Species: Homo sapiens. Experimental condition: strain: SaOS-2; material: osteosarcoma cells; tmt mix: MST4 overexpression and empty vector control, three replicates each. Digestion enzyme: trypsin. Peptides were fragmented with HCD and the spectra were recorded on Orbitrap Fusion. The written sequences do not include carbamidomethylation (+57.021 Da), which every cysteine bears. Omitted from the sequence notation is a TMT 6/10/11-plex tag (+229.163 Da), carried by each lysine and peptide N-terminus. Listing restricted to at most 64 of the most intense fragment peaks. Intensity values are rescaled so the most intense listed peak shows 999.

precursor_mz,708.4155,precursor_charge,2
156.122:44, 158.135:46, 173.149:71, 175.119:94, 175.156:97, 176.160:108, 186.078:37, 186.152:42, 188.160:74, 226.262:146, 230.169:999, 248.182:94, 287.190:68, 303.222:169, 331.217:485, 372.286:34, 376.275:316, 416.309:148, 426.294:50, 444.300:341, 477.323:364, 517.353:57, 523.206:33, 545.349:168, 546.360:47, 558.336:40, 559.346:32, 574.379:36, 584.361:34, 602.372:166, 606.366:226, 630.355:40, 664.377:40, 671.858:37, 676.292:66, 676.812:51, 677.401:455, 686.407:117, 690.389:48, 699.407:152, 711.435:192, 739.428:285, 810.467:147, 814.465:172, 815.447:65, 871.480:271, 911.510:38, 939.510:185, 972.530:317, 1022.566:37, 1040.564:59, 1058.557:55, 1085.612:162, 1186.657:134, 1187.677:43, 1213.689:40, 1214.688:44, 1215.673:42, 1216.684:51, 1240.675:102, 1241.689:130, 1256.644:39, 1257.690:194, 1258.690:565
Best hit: TITGHAETK
Confidence: very strong, 99%
Mods: only the fixed ones
Chemical formula: C56[13C]8H108N14[15N]2O19
Calculated mass: 1414.8186 Da
Intensity explained: 66%
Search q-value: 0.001
Source protein: Transcription factor BTF3 (BTF3, P20290)
Residues: 133-141
Organism: Homo sapiens
Precursor neutral mass: 1414.816 Da
Specificity: one end was not made by the enzyme
Order not fixed by the main ion series: none
Explained peaks: 230.169 = cleaved tag | 303.222 = a1 | 331.217 = b1 | 376.275 = y1 | 416.309 = a2 | 426.294 = b2-H2O | 444.300 = b2 | 477.323 = y2 | 517.353 = a3 | 545.349 = b3 | 574.379 = a4 | 584.361 = b4-H2O | 602.372 = b4 | 606.366 = y3 | 677.401 = y4 | 699.407 = prec-H2O^2 | 711.435 = a5 | 739.428 = b5 | 810.467 = b6 | 814.465 = y5 | 871.480 = y6 | 911.510 = a7 | 939.510 = b7 | 972.530 = y7 | 1040.564 = b8 | 1085.612 = y8